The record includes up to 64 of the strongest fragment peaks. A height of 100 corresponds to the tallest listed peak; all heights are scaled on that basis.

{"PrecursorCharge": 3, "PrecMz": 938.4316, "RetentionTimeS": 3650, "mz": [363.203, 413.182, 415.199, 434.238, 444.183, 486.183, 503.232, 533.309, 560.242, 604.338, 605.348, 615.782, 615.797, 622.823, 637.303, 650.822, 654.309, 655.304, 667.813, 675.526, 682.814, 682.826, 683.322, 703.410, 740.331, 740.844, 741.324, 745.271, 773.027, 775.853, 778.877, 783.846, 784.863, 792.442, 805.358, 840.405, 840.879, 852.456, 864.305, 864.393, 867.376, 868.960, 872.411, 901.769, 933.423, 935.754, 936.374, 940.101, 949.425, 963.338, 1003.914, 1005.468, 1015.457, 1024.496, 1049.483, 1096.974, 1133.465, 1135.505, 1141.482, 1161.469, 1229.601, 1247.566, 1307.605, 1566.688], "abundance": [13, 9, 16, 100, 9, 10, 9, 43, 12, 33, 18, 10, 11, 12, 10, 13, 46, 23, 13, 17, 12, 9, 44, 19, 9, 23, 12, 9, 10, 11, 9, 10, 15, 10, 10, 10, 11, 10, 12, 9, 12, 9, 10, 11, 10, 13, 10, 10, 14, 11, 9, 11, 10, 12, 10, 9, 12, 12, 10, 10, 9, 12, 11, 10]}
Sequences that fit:
  GAGAASSTDSLDTLSN(deam)GPEGC(pam)M(ox)VAVATSR, probability 85%
Calculated monoisotopic mass: 2812.2491 Da | Explained intensity: 40% | Cleavages seen: 12 of 28 | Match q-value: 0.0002 | Source protein: Neurofilament heavy polypeptide (NEFH, P12036) | Protein's organism: Homo sapiens | Neutral mass: 2812.273 Da
Assigned peaks: y4 434.238, y12^2 654.309, y5 533.309, y6 604.338, y7 703.410, b6 415.199, y3 363.203, y13-CH4SO^2 650.822, y13^2 682.814, b14 1247.566, y9 1024.496, y12 1307.605, y16^2 840.405, y15^2 783.846, y15 1566.688, y21-H2O^2 1096.974, y14^2 740.331

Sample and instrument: The sample material stems from Homo sapiens. Experimental condition: material: cerebral cortex; clinical group: Alzheimer disease; extract: sarkosyl-insoluble fraction. Protein cleavage by trypsin. The instrument in this experiment was timsTOF Pro.